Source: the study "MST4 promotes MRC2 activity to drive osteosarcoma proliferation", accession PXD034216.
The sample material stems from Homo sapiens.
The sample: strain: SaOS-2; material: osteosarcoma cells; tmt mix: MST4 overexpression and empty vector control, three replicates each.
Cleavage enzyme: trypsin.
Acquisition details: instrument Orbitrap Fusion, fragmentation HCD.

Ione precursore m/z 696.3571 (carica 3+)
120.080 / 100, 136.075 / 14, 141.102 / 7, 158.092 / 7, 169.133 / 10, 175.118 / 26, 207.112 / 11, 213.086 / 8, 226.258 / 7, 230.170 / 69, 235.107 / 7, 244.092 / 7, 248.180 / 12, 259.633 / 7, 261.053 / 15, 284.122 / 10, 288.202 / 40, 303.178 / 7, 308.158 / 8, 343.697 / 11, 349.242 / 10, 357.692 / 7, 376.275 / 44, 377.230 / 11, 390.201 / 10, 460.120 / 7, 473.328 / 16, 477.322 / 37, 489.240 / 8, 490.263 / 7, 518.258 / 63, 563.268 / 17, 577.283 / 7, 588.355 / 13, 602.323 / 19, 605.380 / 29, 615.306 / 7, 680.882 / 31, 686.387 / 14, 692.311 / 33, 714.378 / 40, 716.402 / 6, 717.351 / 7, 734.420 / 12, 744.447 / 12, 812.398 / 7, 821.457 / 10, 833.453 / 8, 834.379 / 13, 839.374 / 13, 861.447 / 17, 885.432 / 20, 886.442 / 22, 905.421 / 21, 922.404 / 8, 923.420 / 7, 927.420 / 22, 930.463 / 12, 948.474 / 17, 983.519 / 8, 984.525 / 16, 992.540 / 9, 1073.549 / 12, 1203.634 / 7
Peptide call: [TMT6plex]-C[Carbamidomethyl]QPVFSFGNSEQTK[TMT6plex]
Chance of being right: 0.99
Modified residues: a TMT 6/10/11-plex tag on the N-terminus, carbamidomethylation on C1 and a TMT 6/10/11-plex tag on K14
Monoisotopic mass: 2086.0559 Da
Share of listed intensity explained: 46%
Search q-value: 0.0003
Neutral mass: 2086.049 Da
Stretches of unproven order: F7-N9
Peak assignments: 120.08 is immonium F, 230.17 is cleaved tag, 376.28 is y1, 390.20 is b1, 477.32 is y2, 490.26 is a2, 518.26 is b2, 588.36 is y3-NH3, 605.38 is y3, 615.31 is b3, 686.39 is a4, 714.38 is b4, 734.42 is y4, 821.46 is y5, 833.45 is a5, 861.45 is b5, 930.46 is b6-H2O, 948.47 is b6